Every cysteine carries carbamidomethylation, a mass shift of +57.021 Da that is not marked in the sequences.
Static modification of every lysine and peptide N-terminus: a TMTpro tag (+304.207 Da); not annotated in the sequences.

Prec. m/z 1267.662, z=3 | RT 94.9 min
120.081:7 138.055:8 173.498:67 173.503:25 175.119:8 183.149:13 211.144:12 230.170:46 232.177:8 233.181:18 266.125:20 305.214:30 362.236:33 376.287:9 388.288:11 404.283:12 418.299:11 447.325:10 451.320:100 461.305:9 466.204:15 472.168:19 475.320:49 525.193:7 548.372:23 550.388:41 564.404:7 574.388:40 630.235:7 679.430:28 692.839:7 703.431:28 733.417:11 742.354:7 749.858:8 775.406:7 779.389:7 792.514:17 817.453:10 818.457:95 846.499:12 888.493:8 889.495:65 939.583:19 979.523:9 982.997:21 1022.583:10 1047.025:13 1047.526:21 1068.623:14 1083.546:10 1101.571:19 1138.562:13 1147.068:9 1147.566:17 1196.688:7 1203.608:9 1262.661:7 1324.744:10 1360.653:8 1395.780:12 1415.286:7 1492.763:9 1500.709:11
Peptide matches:
1. GLVEDAPDGSDASPLVHQAELAQQEFLEVK	high, 99%
Modifications: only the fixed ones; Chemical formula: C155[13C]14H268N38[15N]4O56; Theoretical neutral mass: 3799.9765 Da; Matched intensity: 67%; Bonds covered: 20 of 29; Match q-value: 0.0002; Protein match: Microtubule-actin cross-linking factor 1 (Macf1, D3ZHV2); Residues: 3013-3042; Species: Rattus norvegicus; Order not shown by the fragments: P7-D8, G9-D11, A12-H17, A19-E20
Fragment annotation:
120.08 → imm F
183.15 → int. PL-28
211.14 → int. PL
266.13 → int. HQ
305.21 → whole tag
362.24 → b1
447.33 → a2
451.32 → y1
466.20 → int. HQAE
472.17 → int. PDGSD
475.32 → b2
550.39 → y2
574.39 → b3
679.43 → y3
703.43 → b4
792.51 → y4
818.46 → b5
889.50 → b6
939.58 → y5
983.00 → b17^2+
1047.03 → b18^2+
1047.53 → b18^2+ isotope
1068.62 → y6
1101.57 → b8
1138.56 → b20-17^2+
1147.07 → b20^2+
1147.57 → b20^2+ isotope
1196.69 → y7
1203.61 → b21^2+
1324.74 → y8
1360.65 → b11
1395.78 → y9
1500.71 → b13-18

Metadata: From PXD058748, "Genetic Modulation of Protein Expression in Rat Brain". Species: Rattus norvegicus. Experimental condition: material: whole brain. Peptides were generated by digestion with trypsin. Instrument: Orbitrap Fusion; fragmentation: HCD.